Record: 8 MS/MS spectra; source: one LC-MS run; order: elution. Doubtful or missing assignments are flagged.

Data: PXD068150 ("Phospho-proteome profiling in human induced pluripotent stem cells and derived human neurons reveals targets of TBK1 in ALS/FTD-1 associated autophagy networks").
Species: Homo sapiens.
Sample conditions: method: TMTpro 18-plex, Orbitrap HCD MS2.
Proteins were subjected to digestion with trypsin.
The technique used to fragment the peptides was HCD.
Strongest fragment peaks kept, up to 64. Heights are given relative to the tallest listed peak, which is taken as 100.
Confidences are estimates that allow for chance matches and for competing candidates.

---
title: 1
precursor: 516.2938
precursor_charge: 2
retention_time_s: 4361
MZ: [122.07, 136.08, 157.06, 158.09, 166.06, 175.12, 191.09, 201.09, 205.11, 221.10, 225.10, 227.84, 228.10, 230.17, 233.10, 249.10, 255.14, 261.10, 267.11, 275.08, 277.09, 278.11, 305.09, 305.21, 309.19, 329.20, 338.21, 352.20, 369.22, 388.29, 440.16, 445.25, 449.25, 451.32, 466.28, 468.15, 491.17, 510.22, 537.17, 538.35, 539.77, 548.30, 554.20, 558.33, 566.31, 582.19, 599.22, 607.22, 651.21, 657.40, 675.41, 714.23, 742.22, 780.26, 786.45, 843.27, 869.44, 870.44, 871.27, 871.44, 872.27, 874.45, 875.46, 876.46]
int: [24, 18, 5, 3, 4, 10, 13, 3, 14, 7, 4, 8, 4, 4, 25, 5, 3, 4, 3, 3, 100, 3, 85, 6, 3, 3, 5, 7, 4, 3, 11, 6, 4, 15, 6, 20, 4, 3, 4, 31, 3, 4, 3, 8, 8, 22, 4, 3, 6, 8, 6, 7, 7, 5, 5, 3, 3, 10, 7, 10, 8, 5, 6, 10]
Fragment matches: y1-NH3 (158.09), y1 (175.12), y2-NH3 (255.14), tag ion (305.21), y3-NH3 (352.20), y3 (369.22), y4-NH3 (449.25), y4 (466.28), b3-H2O (548.30), b3 (566.31)
Likeliest peptide: [+304.2071]-SSSPPPR 0.90
Error: -0.1 ppm; Share of listed intensity explained: 8%; Backbone bonds with an ion: 3 of 6; Taxon: Homo sapiens; Measured neutral mass: 1030.573 Da

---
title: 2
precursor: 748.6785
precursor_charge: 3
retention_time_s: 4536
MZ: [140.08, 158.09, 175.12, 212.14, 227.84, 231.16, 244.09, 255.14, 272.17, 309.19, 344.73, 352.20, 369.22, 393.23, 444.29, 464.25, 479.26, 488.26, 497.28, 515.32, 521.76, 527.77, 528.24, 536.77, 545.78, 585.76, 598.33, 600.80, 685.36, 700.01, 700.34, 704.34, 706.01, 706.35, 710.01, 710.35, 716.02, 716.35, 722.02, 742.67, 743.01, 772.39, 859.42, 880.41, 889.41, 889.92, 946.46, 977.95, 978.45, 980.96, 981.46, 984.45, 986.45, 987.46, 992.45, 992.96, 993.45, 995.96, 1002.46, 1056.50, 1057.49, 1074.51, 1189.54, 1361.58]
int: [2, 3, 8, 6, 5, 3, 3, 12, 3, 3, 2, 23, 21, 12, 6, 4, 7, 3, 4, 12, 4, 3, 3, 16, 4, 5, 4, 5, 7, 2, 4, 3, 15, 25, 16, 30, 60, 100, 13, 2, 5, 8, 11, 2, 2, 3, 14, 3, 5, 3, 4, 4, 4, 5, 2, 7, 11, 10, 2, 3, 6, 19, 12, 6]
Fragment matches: y1-NH3 (158.09), y1 (175.12), b1++ (231.16), internal-DQ (244.09), y2-NH3 (255.14), y2 (272.17), y3-NH3 (352.20), y3 (369.22), b5-H3PO4++ (393.23), b7-H3PO4++ (479.26), y4 (497.28), b2-NH3 (515.32), b7++ (528.24), b8-H3PO4++ (536.77), b8++ (585.76), y5 (598.33), b9-H3PO4++ (600.80), y6 (685.36), parent-H3PO4+++ (716.02), parent-H3PO4+++ iso1 (716.35), parent-H2O+++ (742.67), parent-NH3+++ (743.01), y7 (772.39), y8 (859.42), b15-H3PO4++ (889.41), b15-H3PO4++ iso1 (889.92), y9 (946.46), y10-H2O (1056.50), y10-NH3 (1057.49), y10 (1074.51), y11 (1189.54), y13 (1361.58)
Likeliest peptide: [+304.2071]-RAPSS[+79.9663]GDDQSSSSTQPPR 0.75 / [+304.2071]-RAPS[+79.9663]SGDDQSSSSTQPPR 0.20
Taxon: Homo sapiens; Measured neutral mass: 2243.014 Da

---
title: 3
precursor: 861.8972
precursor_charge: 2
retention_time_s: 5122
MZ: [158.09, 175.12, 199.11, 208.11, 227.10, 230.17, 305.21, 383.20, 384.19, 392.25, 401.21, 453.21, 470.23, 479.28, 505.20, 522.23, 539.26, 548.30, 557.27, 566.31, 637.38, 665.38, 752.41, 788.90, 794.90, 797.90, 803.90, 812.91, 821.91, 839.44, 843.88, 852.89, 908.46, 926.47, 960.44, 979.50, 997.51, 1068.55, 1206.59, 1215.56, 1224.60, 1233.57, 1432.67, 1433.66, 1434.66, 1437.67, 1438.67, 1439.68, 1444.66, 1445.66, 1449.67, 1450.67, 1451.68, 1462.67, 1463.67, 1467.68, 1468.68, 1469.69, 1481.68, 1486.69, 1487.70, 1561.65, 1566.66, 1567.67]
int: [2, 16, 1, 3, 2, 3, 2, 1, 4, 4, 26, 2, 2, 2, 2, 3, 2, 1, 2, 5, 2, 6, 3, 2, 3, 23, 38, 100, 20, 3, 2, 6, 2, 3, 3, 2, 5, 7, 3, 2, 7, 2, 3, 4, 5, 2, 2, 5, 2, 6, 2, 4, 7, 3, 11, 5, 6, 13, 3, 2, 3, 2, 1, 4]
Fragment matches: y1-NH3 (158.09), y1 (175.12), internal-PE-CO (199.11), internal-PE (227.10), tag ion (305.21), y3-H2O (383.20), y3-NH3 (384.19), b1 (392.25), y3 (401.21), y4-H3PO4 (470.23), b2 (479.28), b3-H2O (548.30), y5-H3PO4 (557.27), b3 (566.31), a4 (637.38), b4 (665.38), b5 (752.41), parent-H3PO4++ (812.91), b6 (839.44), parent-H2O++ (852.89), b7-H2O (908.46), b7 (926.47), y10-H3PO4 (960.44), b8-H2O (979.50), b8 (997.51), b9 (1068.55), b11-H3PO4 (1224.60), y13-H3PO4 (1233.57)
Likeliest peptide: [+304.2071]-SSSVSSSAASS[+79.9663]PER 0.95
Error: +0.3 ppm; Share of listed intensity explained: 52%; Backbone bonds with an ion: 11 of 13; Taxon: Homo sapiens; Measured neutral mass: 1721.780 Da

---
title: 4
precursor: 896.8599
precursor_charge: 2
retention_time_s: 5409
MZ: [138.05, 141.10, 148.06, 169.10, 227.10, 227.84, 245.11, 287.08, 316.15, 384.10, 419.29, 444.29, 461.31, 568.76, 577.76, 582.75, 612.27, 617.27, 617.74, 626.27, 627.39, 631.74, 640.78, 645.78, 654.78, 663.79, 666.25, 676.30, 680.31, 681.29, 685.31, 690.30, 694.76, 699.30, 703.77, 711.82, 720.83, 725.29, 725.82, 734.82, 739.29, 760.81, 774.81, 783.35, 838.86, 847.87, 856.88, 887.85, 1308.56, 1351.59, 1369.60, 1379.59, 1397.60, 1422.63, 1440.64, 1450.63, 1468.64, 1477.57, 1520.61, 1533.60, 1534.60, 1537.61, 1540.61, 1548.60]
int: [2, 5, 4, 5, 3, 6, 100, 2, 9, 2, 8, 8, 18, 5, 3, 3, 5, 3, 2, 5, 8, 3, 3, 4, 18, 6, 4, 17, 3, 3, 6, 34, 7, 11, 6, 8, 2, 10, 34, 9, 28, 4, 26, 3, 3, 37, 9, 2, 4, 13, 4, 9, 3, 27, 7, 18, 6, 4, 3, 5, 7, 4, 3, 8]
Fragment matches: internal-AP-CO (141.10), y1 (148.06), internal-AP (169.10), y2-H2O (227.10), y2 (245.11), y3 (316.15), b1 (461.31), b7-H3PO4++ (582.75), b8-H3PO4++ (626.27), b3-H3PO4 (627.39), b7++ (631.74), b9-H3PO4++ (654.78), b8-H2O++ (666.25), b10-H3PO4++ (690.30), b9-H2O++ (694.76), b9++ (703.77), b11-H3PO4++ (725.82), b10++ (739.29), b11++ (774.81), parent-H3PO4++ (847.87), parent-H2O++ (887.85), b9-H3PO4 (1308.56), b10-H3PO4 (1379.59), b11-H3PO4 (1450.63), b10 (1477.57), a11 (1520.61), b11 (1548.60)
Likeliest peptide: [+304.2071]-RPS[+79.9663]C[+57.0215]C[+57.0215]GC[+57.0215]SGAAPE 0.95
Error: -0.7 ppm; Share of listed intensity explained: 64%; Backbone bonds with an ion: 6 of 12; Taxon: Homo sapiens; Measured neutral mass: 1791.705 Da

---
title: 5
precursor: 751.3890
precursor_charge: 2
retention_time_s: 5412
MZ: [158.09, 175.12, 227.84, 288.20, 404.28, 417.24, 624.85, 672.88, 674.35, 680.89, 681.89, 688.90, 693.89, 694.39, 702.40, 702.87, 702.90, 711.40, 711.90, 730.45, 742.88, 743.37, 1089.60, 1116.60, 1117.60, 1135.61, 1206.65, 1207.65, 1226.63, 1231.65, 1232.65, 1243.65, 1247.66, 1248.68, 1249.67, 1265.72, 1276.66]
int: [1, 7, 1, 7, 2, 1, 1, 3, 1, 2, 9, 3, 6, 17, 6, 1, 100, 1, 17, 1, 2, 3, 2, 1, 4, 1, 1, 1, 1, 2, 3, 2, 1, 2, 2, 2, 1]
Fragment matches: y1-NH3 (158.09), y1 (175.12), y2 (288.20), b1 (404.28), y3 (417.24), y5 (674.35), parent-H3PO4++ (702.40), b4-H3PO4 (730.45), y6-H3PO4 (743.37), b7-H3PO4 (1116.60)
Likeliest peptide: [+304.2071]-VTRS[+79.9663]QEELR 0.80 / [+304.2071]-VT[+79.9663]RSQEELR 0.10
Taxon: Homo sapiens; Measured neutral mass: 1500.763 Da

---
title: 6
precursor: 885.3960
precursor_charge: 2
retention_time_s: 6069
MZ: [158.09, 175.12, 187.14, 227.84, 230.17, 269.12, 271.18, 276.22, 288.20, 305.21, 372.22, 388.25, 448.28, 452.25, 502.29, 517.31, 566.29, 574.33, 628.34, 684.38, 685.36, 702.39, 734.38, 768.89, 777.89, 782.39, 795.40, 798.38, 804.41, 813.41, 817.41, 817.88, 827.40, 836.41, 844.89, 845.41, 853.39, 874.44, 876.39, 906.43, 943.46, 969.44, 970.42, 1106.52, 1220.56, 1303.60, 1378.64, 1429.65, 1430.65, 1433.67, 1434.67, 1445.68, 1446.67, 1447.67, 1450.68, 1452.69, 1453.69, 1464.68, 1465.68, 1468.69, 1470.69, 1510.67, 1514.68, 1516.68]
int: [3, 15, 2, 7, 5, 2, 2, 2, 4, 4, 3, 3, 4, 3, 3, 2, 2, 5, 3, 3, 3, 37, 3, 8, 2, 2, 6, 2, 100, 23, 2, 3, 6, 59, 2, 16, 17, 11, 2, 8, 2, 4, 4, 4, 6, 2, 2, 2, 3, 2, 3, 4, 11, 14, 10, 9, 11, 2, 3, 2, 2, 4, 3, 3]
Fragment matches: y1-NH3 (158.09), y1 (175.12), y2-NH3 (271.18), y2 (288.20), tag ion (305.21), y3-NH3 (372.22), b1 (452.25), b2-CH4SO (502.29), y4 (517.31), b2 (566.29), y5 (574.33), y6-H2O (684.38), y6-NH3 (685.36), y6 (702.39), b4-H3PO4 (798.38), y7 (817.41), parent-H3PO4++ (836.41), parent-CH4SO++ (853.39), y8 (874.44), parent-H2O++ (876.39), y9-H3PO4 (943.46), b6-H3PO4 (970.42), y10-H3PO4 (1106.52), y11-H3PO4 (1220.56)
Likeliest peptide: [+304.2071]-M[+15.9949]NYS[+79.9663]GDQGQTIR 0.99
Error: -0.1 ppm; Share of listed intensity explained: 39%; Backbone bonds with an ion: 9 of 11; Taxon: Homo sapiens; Measured neutral mass: 1768.777 Da

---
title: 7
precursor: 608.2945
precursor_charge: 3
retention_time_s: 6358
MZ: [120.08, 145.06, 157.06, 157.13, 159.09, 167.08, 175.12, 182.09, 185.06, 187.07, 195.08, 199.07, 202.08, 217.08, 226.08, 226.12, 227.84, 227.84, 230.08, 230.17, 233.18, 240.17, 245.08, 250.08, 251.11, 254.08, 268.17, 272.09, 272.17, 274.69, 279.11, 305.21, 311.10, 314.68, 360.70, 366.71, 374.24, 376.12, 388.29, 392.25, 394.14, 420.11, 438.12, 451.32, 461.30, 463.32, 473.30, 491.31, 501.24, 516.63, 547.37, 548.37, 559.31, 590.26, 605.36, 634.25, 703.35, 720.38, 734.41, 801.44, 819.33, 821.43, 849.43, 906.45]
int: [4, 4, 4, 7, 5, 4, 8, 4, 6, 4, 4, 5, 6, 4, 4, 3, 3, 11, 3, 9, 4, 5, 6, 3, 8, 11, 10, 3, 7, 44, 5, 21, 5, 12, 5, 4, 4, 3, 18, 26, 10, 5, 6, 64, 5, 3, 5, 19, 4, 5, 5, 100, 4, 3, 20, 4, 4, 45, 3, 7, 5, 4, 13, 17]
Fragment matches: internal-GS (145.06), internal-EG (187.07), internal-ND-CO (202.08), internal-DE-CO (217.08), internal-ND (230.08), internal-DE (245.08), y2++ (274.69), tag ion (305.21), y4-H3PO4++ (366.71), b1 (392.25), y1 (451.32), a2 (463.32), b2-H2O (473.30), b2 (491.31), y2 (548.37), b3 (605.36), b4-NH3 (703.35), b4 (720.38), a5 (821.43), b5 (849.43), b6 (906.45)
Likeliest peptide: [+304.2071]-SVNDEGSS[+79.9663]DPK[+304.2071] 0.80 / [+304.2071]-SVNDEGS[+79.9663]SDPK[+304.2071] 0.15
Taxon: Homo sapiens; Measured neutral mass: 1821.862 Da

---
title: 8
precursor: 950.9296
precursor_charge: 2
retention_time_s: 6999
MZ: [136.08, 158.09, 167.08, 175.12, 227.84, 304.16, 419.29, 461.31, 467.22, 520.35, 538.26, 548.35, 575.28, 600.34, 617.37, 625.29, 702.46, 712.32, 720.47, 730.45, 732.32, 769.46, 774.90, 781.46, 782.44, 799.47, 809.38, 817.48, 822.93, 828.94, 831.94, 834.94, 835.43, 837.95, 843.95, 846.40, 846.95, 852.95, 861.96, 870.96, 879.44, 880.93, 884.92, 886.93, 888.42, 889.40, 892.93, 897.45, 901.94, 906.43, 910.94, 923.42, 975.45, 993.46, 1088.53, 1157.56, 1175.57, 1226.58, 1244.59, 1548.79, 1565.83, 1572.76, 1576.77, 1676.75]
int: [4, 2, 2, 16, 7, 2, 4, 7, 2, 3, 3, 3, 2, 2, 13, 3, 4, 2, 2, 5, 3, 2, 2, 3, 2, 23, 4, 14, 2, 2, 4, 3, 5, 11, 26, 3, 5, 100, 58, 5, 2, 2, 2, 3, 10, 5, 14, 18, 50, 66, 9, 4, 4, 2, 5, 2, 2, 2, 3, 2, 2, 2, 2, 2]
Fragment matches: imm(Y) (136.08), y1-NH3 (158.09), y1 (175.12), y2 (304.16), b1 (461.31), y3 (467.22), a2 (520.35), y4 (538.26), b2 (548.35), b3-H3PO4 (617.37), y5 (625.29), y6 (712.32), b4-H3PO4 (730.45), y7 (809.38), y8-H2O (888.42), y8-NH3 (889.40), b5-H3PO4 (897.45), parent-H3PO4++ (901.94), y8 (906.43), y9-H3PO4 (975.45), y10-H3PO4 (1088.53)
Likeliest peptide: [+304.2071]-RSS[+79.9663]LS[+79.9663]PPSSAYER 0.70 / [+304.2071]-RS[+79.9663]SLS[+79.9663]PPSSAYER 0.25
Taxon: Homo sapiens; Measured neutral mass: 1899.845 Da